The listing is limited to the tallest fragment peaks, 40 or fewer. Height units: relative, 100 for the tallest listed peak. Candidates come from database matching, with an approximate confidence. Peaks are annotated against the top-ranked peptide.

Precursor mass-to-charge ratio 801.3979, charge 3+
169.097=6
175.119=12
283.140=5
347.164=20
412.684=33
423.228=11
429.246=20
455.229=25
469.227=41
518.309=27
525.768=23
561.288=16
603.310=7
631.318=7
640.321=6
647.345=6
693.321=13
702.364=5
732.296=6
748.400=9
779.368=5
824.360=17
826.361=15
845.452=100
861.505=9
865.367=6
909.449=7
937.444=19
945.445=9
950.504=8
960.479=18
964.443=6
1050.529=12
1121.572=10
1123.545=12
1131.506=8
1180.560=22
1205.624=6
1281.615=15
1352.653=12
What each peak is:
175.119  y1
347.164  b5^2
412.684  b6^2
423.228  y7^2
469.227  b7^2
518.309  y4
525.768  b8^2
561.288  b9^2
631.318  b11-18^2
640.321  b11^2
647.345  y5
693.321  b5
748.400  y6
779.368  b13^2
824.360  b6
845.452  y7
909.449  a7
937.444  b7
960.479  y8
1050.529  b8
1121.572  b9
1123.545  y9
1180.560  y10
1281.615  y11
1352.653  y12
Putative peptide: HRHFDMILATGYDPTEPVFR (99%)
Modified residues: none
Elemental formula: C109H160N30O30S
Calculated monoisotopic mass: 2401.1637 Da
Error: +3.4 ppm
Matched intensity: 77%
Cleavages seen: 13 of 19
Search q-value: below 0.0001
Species: Frankia alni
Neutral mass: 2401.172 Da
Order not shown by the fragments: H1-D5, P17-F19

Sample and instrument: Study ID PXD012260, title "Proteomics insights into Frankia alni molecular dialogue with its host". The analysed material came from Frankia alni ACN14a. Conditions of this sample: strain: ACN14a. Cleavage enzyme: trypsin. Mass spectrometer used: Q Exactive.